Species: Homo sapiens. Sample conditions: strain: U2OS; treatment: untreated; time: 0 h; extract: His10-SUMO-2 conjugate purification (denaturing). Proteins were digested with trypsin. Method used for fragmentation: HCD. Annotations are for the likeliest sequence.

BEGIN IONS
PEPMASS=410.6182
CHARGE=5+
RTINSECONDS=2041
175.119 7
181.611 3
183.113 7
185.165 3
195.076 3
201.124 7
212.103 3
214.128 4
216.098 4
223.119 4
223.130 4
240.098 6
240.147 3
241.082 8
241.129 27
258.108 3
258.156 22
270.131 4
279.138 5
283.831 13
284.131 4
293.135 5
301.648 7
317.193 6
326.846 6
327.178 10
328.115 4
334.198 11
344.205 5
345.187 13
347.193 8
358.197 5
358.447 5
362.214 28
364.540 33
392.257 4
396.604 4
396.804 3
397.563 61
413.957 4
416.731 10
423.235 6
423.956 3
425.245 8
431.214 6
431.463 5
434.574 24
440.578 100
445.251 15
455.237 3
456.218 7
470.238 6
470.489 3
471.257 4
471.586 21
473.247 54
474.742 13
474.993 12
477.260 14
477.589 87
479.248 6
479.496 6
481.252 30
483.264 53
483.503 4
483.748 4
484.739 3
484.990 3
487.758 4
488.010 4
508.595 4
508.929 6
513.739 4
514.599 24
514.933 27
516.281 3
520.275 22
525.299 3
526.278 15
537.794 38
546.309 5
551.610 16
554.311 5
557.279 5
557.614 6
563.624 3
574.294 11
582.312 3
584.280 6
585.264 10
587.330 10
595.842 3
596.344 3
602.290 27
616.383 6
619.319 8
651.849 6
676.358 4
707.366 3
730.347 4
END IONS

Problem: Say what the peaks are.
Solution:
- y1+ +R, 175.119
- y3+ +FT, 423.235
- y6++ +GGR, 347.193
- y7++ +R, 425.245
- y7+++, 283.831
- y8+++ +E, 326.846
- y9++ +L, 546.309
- y9+++, 364.540
- y10++ +V, 595.842
- y10+++, 397.563
- y11+++ +E, 440.578
- y12+++ +Q, 483.264
- y13+++ +E, 526.278
- b2+ +TR, 258.156
- b3+ +S, 345.187
- b4+ +Q, 473.247
- b5+ +E, 602.290
- b5++, 301.648
- b6+ +Q, 730.347
- y6-NH3+, 676.358
- y7-NH3++, 416.731
- y8-NH3++, 481.252
- y9-NH3++, 537.794
- y10-NH3++, 587.330
- y11-NH3++, 651.849
- b2-H2O+, 240.147
- b2-NH3+, 241.129
- b3-H2O+, 327.178
- b4-H2O+, 455.237
- b4-NH3+, 456.218
- b5-H2O+, 584.280
- b5-NH3+, 585.264
- b5-NH3++, 293.135
- a3+, 317.193
- a4+, 445.251
- a5+, 574.294
- RG internal, 214.128
- SQ internal, 216.098
- QE-H2O internal, 240.098
- QE internal, 258.108
- y10++ isotope, 596.344

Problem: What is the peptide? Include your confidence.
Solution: TRSQEQEVLERGGRFTR
How sure: 99%